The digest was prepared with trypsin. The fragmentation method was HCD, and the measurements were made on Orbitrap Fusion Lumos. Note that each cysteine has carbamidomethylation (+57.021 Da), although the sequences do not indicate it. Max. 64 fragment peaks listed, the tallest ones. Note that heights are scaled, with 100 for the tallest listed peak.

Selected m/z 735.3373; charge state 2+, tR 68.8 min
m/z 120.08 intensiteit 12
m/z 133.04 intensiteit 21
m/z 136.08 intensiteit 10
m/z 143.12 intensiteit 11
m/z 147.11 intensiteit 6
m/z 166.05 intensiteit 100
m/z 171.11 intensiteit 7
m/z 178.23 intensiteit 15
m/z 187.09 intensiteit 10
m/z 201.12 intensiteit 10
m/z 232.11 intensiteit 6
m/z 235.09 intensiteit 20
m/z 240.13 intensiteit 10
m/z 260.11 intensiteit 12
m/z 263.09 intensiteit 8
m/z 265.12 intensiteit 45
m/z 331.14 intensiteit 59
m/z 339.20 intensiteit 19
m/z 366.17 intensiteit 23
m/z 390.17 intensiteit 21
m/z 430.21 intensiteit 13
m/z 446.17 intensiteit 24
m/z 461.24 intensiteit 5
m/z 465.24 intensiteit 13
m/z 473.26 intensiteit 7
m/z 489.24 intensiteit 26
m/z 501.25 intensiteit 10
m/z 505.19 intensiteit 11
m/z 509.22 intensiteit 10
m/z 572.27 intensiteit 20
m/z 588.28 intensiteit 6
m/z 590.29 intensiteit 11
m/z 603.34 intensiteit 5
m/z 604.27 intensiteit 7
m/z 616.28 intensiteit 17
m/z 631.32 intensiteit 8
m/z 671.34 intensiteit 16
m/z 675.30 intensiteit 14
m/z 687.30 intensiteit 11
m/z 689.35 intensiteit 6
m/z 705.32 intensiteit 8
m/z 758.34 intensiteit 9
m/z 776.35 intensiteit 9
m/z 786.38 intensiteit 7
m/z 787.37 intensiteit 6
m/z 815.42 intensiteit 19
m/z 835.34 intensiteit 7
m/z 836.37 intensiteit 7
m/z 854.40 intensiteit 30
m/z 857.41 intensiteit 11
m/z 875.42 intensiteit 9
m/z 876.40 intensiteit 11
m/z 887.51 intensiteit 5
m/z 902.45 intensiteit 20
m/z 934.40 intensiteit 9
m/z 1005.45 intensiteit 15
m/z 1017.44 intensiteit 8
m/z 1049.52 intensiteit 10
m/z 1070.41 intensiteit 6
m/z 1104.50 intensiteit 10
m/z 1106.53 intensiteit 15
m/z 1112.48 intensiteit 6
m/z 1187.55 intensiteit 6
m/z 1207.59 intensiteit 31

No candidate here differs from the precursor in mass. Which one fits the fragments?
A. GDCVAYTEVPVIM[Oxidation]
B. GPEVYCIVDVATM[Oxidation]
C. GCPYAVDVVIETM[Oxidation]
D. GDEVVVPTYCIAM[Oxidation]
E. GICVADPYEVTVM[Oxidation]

The answer is E. Matched b and y fragment ions: 1 for A, 1 for B, 2 for C, 1 for D and 13 for E.

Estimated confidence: 99%
Annotated peaks:
166.05	y1
331.14	b3
265.12	y2
854.40	y7
489.24	internal PYEV
446.17	internal CVAD
366.17	y3
133.04	immonium C(cam)
390.17	internal PYE
616.28	b6
1005.45	b9
430.21	b4
465.24	y4
260.11	internal CV
876.40	b8
590.29	internal PYEVT
505.19	internal DPYE
143.12	a2
501.25	b5
136.08	immonium Y
1104.50	b10
201.12	y2-CH4SO
473.26	a5
171.11	b2
588.28	a6
689.35	internal PYEVTV
232.11	internal CV-CO
1187.55	b11-H2O